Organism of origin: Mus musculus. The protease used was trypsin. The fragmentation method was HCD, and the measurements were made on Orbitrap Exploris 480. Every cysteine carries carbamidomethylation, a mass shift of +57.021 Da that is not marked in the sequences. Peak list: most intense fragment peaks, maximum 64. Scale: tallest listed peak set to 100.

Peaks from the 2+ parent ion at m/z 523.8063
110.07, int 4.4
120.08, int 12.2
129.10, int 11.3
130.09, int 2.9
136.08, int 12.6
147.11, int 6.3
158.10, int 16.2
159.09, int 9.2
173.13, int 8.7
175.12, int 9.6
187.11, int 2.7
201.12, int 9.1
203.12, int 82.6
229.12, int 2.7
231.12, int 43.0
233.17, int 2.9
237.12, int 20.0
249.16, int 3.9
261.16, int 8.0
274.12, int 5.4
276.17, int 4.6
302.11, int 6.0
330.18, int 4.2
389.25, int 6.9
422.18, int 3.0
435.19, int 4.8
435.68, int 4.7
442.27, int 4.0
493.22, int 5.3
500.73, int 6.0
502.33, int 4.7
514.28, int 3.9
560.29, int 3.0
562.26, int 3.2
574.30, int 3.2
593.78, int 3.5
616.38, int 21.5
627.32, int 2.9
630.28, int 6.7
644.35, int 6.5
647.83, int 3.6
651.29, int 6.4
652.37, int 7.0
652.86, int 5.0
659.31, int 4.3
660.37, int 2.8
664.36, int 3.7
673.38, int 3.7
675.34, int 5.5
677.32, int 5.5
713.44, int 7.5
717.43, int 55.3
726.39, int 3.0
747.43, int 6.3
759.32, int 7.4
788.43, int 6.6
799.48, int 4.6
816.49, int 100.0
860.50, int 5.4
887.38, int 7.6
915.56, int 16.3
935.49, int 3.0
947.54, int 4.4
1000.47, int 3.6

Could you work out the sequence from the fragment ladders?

Precursor neutral mass is 1045.598 Da (m/z 523.8063, charge state 2+).

y ladder, starting at 19.018 for water plus a proton, read from the C-terminus:
y1 175.12: +156.10 = R
y2 276.17: +101.05 = T
y3 389.25: +113.08 = L/I
y4 502.33: +113.08 = L/I
y5 616.38: +114.05 = N
y6 717.43: +101.05 = T
y7 816.49: +99.06 = V
y8 915.56: +99.07 = V
From the final y ion to the whole peptide (MH+): 131.05 = M

Start at 1.007 (a proton) and follow the b series from the N-terminus:
b2 231.12: +230.11 = perhaps M + V (order unknown)
b3 330.18: +99.06 = V

The spectrum matches MVVTNLLTR, whose calculated mass is 1045.595 Da. Caveat: nothing in these steps tells L from I.

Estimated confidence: 0.99
What each peak is: {"int VT-CO": 173.13, "y1": 175.12, "int VT": 201.12, "a2": 203.12, "b2": 231.12, "y2": 276.17, "b3": 330.18, "y3": 389.25, "y4": 502.33, "y5": 616.38, "y6": 717.43, "y7": 816.49, "y8": 915.56}